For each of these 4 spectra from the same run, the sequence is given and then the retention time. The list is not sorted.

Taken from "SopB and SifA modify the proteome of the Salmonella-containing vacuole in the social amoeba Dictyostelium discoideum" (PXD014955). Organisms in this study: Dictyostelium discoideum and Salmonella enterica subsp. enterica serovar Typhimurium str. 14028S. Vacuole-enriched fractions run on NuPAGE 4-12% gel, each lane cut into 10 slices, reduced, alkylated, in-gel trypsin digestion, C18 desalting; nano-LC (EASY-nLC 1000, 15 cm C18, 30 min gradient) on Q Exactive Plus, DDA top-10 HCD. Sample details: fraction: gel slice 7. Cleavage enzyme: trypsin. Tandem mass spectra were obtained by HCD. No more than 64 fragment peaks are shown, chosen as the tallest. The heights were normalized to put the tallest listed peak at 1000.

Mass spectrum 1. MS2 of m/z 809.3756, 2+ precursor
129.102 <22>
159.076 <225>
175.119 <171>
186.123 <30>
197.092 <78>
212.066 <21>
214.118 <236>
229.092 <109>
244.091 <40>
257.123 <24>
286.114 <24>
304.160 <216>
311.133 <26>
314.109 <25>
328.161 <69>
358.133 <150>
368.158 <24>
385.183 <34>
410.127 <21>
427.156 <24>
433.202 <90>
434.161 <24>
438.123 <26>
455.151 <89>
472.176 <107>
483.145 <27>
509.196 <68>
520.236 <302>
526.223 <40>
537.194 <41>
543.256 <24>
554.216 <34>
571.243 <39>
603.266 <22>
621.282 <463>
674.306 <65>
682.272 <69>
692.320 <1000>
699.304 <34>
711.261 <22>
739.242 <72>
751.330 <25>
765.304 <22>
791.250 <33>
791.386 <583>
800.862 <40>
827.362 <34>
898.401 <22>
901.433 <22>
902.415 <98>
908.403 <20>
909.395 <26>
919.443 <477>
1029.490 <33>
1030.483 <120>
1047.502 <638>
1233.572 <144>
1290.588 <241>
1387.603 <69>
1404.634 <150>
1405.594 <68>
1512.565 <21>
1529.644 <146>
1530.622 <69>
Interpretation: VNNGE(cam)QQVATSEER
Chance of being right: 90%
Peak labels:
129.102 <22> "unknown"
159.076 <225> "unknown"
175.119 <171> "y(1)"
186.123 <30> "a(2)"
197.092 <78> "b(2)-NH3"
212.066 <21> "unknown"
214.118 <236> "b(2)"
229.092 <109> "internal NN"
244.091 <40> "internal GE(cam)"
257.123 <24> "internal QQ"
286.114 <24> "internal NNG"
304.160 <216> "y(2)"
311.133 <26> "b(3)-NH3"
314.109 <25> "unknown"
328.161 <69> "b(3)"
358.133 <150> "internal NGE(cam)"
368.158 <24> "b(4)-NH3"
385.183 <34> "b(4)"
410.127 <21> "unknown"
427.156 <24> "unknown"
433.202 <90> "y(3)"
434.161 <24> "unknown"
438.123 <26> "unknown"
455.151 <89> "unknown"
472.176 <107> "internal NNGE(cam)"
483.145 <27> "unknown"
509.196 <68> "unknown"
520.236 <302> "y(4)"
526.223 <40> "unknown"
537.194 <41> "unknown"
543.256 <24> "unknown"
554.216 <34> "b(5)-NH3"
571.243 <39> "b(5)"
603.266 <22> "y(5)-H2O"
621.282 <463> "y(5)"
674.306 <65> "y(6)-H2O"
682.272 <69> "b(6)-NH3"
692.320 <1000> "y(6)"
699.304 <34> "b(6)"
711.261 <22> "unknown"
739.242 <72> "unknown"
751.330 <25> "y(13)-NH3++"
765.304 <22> "unknown"
791.250 <33> "unknown"
791.386 <583> "y(7)"
800.862 <40> "p-NH3++"
827.362 <34> "b(7)"
898.401 <22> "unknown"
901.433 <22> "y(8)-H2O"
902.415 <98> "y(8)-NH3"
908.403 <20> "unknown"
909.395 <26> "b(8)-NH3"
919.443 <477> "y(8)"
1029.490 <33> "y(9)-H2O"
1030.483 <120> "y(9)-NH3"
1047.502 <638> "y(9)"
1233.572 <144> "y(10)"
1290.588 <241> "y(11)"
1387.603 <69> "y(12)-NH3"
1404.634 <150> "y(12)"
1405.594 <68> "unknown"
1512.565 <21> "unknown"
1529.644 <146> "unknown"
1530.622 <69> "unknown"
Retention time: 5.7 min

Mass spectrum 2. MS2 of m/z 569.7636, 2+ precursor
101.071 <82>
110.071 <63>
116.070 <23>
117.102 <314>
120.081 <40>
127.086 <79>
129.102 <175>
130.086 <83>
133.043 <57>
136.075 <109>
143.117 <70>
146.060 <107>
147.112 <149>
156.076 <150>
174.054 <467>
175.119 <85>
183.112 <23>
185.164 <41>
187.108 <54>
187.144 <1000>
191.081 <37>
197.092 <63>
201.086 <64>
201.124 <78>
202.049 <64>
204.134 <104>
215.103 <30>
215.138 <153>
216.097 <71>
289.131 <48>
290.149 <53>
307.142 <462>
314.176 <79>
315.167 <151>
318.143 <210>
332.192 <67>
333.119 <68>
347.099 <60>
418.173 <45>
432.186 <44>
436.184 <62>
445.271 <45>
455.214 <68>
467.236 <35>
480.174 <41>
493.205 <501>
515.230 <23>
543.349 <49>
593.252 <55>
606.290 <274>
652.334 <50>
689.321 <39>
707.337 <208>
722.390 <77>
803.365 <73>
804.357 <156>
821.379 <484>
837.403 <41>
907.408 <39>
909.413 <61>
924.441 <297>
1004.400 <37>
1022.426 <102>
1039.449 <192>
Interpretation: VW(diox)NTLGEC(cam)K
Chance of being right: 90%
Peak labels:
101.071 <82> "unknown"
110.071 <63> "unknown"
116.070 <23> "unknown"
117.102 <314> "unknown"
120.081 <40> "unknown"
127.086 <79> "unknown"
129.102 <175> "y(1)-H2O"
130.086 <83> "y(1)-NH3"
133.043 <57> "Imm-C(cam)"
136.075 <109> "unknown"
143.117 <70> "unknown"
146.060 <107> "unknown"
147.112 <149> "y(1)"
156.076 <150> "unknown"
174.054 <467> "unknown"
175.119 <85> "unknown"
183.112 <23> "unknown"
185.164 <41> "unknown"
187.108 <54> "unknown"
187.144 <1000> "unknown"
191.081 <37> "unknown"
197.092 <63> "unknown"
201.086 <64> "unknown"
201.124 <78> "unknown"
202.049 <64> "unknown"
204.134 <104> "unknown"
215.103 <30> "unknown"
215.138 <153> "unknown"
216.097 <71> "unknown"
289.131 <48> "y(2)-H2O"
290.149 <53> "a(2)"
307.142 <462> "y(2)"
314.176 <79> "unknown"
315.167 <151> "unknown"
318.143 <210> "b(2)"
332.192 <67> "unknown"
333.119 <68> "unknown"
347.099 <60> "internal GEC(cam)"
418.173 <45> "y(3)-H2O"
432.186 <44> "b(3)"
436.184 <62> "y(3)"
445.271 <45> "unknown"
455.214 <68> "unknown"
467.236 <35> "unknown"
480.174 <41> "unknown"
493.205 <501> "y(4)"
515.230 <23> "unknown"
543.349 <49> "unknown"
593.252 <55> "unknown"
606.290 <274> "y(5)"
652.334 <50> "unknown"
689.321 <39> "y(6)-H2O"
707.337 <208> "y(6)"
722.390 <77> "unknown"
803.365 <73> "y(7)-H2O"
804.357 <156> "y(7)-NH3"
821.379 <484> "y(7)"
837.403 <41> "unknown"
907.408 <39> "unknown"
909.413 <61> "unknown"
924.441 <297> "unknown"
1004.400 <37> "unknown"
1022.426 <102> "y(8)-NH3"
1039.449 <192> "y(8)"
Retention time: 9.2 min

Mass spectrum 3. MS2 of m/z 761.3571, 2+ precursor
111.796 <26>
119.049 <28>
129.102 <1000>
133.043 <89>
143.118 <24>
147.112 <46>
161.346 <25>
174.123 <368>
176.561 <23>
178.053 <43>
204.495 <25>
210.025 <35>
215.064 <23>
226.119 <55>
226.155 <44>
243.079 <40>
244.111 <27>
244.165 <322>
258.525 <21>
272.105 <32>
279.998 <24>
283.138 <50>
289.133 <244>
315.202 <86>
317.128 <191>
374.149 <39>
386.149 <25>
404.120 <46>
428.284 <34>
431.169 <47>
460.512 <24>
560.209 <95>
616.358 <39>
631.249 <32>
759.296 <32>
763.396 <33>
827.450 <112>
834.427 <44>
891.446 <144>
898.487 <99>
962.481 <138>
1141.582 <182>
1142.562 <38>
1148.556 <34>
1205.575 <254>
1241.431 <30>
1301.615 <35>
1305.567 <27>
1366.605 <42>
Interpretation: (cam)-VC(cam)GGEAGAM(ox)STLAPK
Chance of being right: 90%
Peak labels:
111.796 <26> "unknown"
119.049 <28> "unknown"
129.102 <1000> "a(1)"
133.043 <89> "Imm-C(cam)"
143.118 <24> "unknown"
147.112 <46> "y(1)"
161.346 <25> "unknown"
174.123 <368> "unknown"
176.561 <23> "unknown"
178.053 <43> "unknown"
204.495 <25> "unknown"
210.025 <35> "unknown"
215.064 <23> "unknown"
226.119 <55> "unknown"
226.155 <44> "y(2)-H2O"
243.079 <40> "unknown"
244.111 <27> "unknown"
244.165 <322> "y(2)"
258.525 <21> "unknown"
272.105 <32> "unknown"
279.998 <24> "unknown"
283.138 <50> "unknown"
289.133 <244> "a(2)"
315.202 <86> "y(3)"
317.128 <191> "b(2)"
374.149 <39> "b(3)"
386.149 <25> "unknown"
404.120 <46> "internal C(cam)GGE"
428.284 <34> "y(4)"
431.169 <47> "b(4)"
460.512 <24> "unknown"
560.209 <95> "b(5)"
616.358 <39> "y(6)"
631.249 <32> "b(6)"
759.296 <32> "b(8)"
763.396 <33> "y(7)"
827.450 <112> "unknown"
834.427 <44> "y(8)"
891.446 <144> "y(9)"
898.487 <99> "unknown"
962.481 <138> "y(10)"
1141.582 <182> "y(13)-CH4SO"
1142.562 <38> "unknown"
1148.556 <34> "y(12)"
1205.575 <254> "y(13)"
1241.431 <30> "unknown"
1301.615 <35> "y(14)-CH4SO"
1305.567 <27> "unknown"
1366.605 <42> "unknown"
Retention time: 8.3 min

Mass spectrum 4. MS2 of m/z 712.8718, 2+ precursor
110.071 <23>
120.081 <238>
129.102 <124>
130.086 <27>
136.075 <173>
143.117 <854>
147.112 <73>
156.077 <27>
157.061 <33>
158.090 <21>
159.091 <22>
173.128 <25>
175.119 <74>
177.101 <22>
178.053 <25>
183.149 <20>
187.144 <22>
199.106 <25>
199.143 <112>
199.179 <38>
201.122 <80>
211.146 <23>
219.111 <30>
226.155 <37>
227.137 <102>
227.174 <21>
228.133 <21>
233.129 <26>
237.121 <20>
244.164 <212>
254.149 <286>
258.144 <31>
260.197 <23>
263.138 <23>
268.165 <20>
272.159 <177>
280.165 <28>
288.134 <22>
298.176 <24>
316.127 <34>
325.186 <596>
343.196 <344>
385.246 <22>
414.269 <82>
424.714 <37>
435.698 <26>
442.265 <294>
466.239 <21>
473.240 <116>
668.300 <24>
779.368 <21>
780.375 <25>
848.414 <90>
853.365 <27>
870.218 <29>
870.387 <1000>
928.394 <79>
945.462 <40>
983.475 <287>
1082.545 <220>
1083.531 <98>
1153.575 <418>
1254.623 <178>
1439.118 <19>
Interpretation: (cam)-ITAVIPC(cam)FGYAR
Chance of being right: 85%
Not ruled out: anything else (prob. 15%)
Peak labels:
110.071 <23> "unknown"
120.081 <238> "Imm-F"
129.102 <124> "unknown"
130.086 <27> "unknown"
136.075 <173> "Imm-Y"
143.117 <854> "a(1)"
147.112 <73> "unknown"
156.077 <27> "unknown"
157.061 <33> "unknown"
158.090 <21> "y(1)-NH3"
159.091 <22> "unknown"
173.128 <25> "unknown"
175.119 <74> "y(1)"
177.101 <22> "unknown"
178.053 <25> "unknown"
183.149 <20> "unknown"
187.144 <22> "unknown"
199.106 <25> "unknown"
199.143 <112> "unknown"
199.179 <38> "unknown"
201.122 <80> "unknown"
211.146 <23> "unknown"
219.111 <30> "unknown"
226.155 <37> "unknown"
227.137 <102> "unknown"
227.174 <21> "unknown"
228.133 <21> "unknown"
233.129 <26> "unknown"
237.121 <20> "unknown"
244.164 <212> "a(2)"
254.149 <286> "b(2)-H2O"
258.144 <31> "unknown"
260.197 <23> "unknown"
263.138 <23> "unknown"
268.165 <20> "unknown"
272.159 <177> "b(2)"
280.165 <28> "unknown"
288.134 <22> "unknown"
298.176 <24> "unknown"
316.127 <34> "unknown"
325.186 <596> "b(3)-H2O"
343.196 <344> "b(3)"
385.246 <22> "internal TAVI"
414.269 <82> "a(4)"
424.714 <37> "unknown"
435.698 <26> "y(7)++"
442.265 <294> "b(4)"
466.239 <21> "y(4)"
473.240 <116> "unknown"
668.300 <24> "unknown"
779.368 <21> "unknown"
780.375 <25> "unknown"
848.414 <90> "unknown"
853.365 <27> "y(7)-NH3"
870.218 <29> "unknown"
870.387 <1000> "y(7)"
928.394 <79> "unknown"
945.462 <40> "unknown"
983.475 <287> "y(8)"
1082.545 <220> "y(9)"
1083.531 <98> "unknown"
1153.575 <418> "y(10)"
1254.623 <178> "y(11)"
1439.118 <19> "unknown"
Retention time: 16.8 min